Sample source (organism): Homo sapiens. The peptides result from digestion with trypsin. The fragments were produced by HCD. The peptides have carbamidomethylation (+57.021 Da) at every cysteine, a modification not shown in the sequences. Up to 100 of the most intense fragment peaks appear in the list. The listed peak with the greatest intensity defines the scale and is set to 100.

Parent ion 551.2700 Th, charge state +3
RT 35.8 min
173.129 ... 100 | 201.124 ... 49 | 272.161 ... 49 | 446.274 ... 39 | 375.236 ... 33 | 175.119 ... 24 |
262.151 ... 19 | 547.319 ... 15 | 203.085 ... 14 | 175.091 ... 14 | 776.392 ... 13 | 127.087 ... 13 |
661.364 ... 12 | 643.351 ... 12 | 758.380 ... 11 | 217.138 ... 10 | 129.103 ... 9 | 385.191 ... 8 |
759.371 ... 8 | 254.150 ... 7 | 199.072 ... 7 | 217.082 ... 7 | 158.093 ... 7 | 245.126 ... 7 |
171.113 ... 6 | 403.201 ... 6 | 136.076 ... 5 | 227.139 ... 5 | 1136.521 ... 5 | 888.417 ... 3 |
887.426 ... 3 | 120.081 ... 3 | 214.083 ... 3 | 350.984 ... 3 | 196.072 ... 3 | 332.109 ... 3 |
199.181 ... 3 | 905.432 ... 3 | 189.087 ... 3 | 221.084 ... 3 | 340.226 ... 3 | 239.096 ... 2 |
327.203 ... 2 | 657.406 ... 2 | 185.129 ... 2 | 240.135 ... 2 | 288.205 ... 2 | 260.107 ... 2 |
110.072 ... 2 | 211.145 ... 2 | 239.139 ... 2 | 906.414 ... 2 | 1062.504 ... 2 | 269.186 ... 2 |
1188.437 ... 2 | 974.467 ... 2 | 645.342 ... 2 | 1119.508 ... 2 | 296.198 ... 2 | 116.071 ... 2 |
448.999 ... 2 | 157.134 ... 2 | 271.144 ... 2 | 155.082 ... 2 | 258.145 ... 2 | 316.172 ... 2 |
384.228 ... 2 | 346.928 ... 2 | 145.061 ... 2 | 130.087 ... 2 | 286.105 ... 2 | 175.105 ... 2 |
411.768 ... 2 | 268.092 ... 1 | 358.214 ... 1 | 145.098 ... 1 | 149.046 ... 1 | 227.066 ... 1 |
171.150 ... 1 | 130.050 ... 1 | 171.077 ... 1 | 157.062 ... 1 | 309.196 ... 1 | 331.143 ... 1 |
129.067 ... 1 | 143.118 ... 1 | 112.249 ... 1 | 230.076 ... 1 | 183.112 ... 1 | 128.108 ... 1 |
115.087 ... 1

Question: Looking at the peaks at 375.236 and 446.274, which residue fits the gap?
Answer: A gap of 71.038 fits alanine (A), residue mass 71.037.

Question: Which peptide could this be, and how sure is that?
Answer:
- SLAMLGSSEDNTALSR (99%)

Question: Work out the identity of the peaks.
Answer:
m/z 175.119: y1
m/z 262.151: y2
m/z 375.236: y3
m/z 446.274: y4
m/z 547.319: y5
m/z 661.364: y6
m/z 776.392: y7
m/z 905.432: y8
m/z 1136.521: y11
m/z 201.124: b2
m/z 272.161: b3
m/z 403.201: b4
m/z 158.093: y1-NH3
m/z 245.126: y2-NH3
m/z 643.351: y6-H2O
m/z 758.380: y7-H2O
m/z 759.371: y7-NH3
m/z 887.426: y8-H2O
m/z 888.417: y8-NH3
m/z 183.112: b2-H2O
m/z 254.150: b3-H2O
m/z 385.191: b4-H2O
m/z 173.129: a2
m/z 143.118: int(LG-CO)
m/z 145.061: int(GS)
m/z 157.134: int(LA-CO)
m/z 171.113: int(LG)
m/z 175.091: int(AM-CO)
m/z 185.129: int(LA)
m/z 189.087: int(SE-CO)
m/z 199.072: int(SE-H2O)
m/z 203.085: int(AM)
m/z 217.082: int(SE)
m/z 230.076: int(DN)
m/z 240.135: int(LGS-H2O)
m/z 258.145: int(LGS)
m/z 316.172: int(LAM)
m/z 332.109: int(SED)

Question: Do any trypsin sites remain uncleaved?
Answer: There are none.

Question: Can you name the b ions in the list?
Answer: b2, b3 and b4.

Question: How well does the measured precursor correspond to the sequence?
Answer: The error is -0.1 ppm, given a calculated m/z of 551.2700.